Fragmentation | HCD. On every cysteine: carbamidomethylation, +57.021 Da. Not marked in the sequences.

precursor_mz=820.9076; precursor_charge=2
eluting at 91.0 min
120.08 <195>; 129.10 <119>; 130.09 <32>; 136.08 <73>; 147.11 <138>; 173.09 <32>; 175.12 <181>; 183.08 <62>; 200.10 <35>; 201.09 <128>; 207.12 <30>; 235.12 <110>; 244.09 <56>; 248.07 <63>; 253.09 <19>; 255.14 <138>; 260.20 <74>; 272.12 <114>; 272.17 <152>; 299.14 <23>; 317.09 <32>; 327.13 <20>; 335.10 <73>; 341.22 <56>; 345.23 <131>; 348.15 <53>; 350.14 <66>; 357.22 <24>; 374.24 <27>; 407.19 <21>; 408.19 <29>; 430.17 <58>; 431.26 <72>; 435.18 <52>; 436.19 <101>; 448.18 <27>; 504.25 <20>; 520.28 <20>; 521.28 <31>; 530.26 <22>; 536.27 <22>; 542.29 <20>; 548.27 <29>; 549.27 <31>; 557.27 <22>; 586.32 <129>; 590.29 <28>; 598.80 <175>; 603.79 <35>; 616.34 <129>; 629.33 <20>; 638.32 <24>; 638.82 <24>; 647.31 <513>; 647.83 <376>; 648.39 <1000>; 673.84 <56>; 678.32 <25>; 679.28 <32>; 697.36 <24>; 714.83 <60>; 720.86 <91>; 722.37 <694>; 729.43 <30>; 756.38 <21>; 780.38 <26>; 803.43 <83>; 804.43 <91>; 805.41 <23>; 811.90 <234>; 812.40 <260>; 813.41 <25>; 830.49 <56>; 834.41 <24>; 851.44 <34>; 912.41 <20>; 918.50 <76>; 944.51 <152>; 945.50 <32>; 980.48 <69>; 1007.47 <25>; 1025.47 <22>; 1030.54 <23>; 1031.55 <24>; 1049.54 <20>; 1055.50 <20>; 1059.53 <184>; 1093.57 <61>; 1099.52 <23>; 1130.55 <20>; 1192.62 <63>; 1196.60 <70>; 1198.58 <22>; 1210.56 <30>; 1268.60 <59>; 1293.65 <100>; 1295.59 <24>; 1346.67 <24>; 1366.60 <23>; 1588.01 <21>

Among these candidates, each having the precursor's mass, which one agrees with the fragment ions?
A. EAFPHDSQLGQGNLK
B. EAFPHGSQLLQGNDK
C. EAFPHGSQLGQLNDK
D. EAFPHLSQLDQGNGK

EAFPHDSQLGQGNLK, listed as A. Matching b and y ions: 17 for A, 9 for B, 9 for C and 9 for D.

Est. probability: 0.99
Fragment assignments: imm(F) = 120.08, y1-H2O = 129.10, y1-NH3 = 130.09, y1 = 147.11, a2 = 173.09, b2-H2O = 183.08, b2 = 201.09, y2 = 260.20, b3 = 348.15, int PHD = 350.14, y3-NH3 = 357.22, y3 = 374.24, y4 = 431.26, b8-NH3^2 = 448.18, y10-H2O^2 = 521.28, y5-NH3 = 542.29, y11-NH3^2 = 590.29, y11^2 = 598.80, y6 = 616.34, y12-H2O^2 = 638.32, y12-NH3^2 = 638.82, int PHDSQL = 678.32, b6-H2O = 679.28, y13^2 = 720.86, y7 = 729.43, y14^2 = 756.38, p-H2O^2 = 811.90, p-NH3^2 = 812.40, y9 = 944.51, b9-H2O = 1007.47, b9 = 1025.47, y10 = 1059.53, y11 = 1196.60, b11 = 1210.56, y12 = 1293.65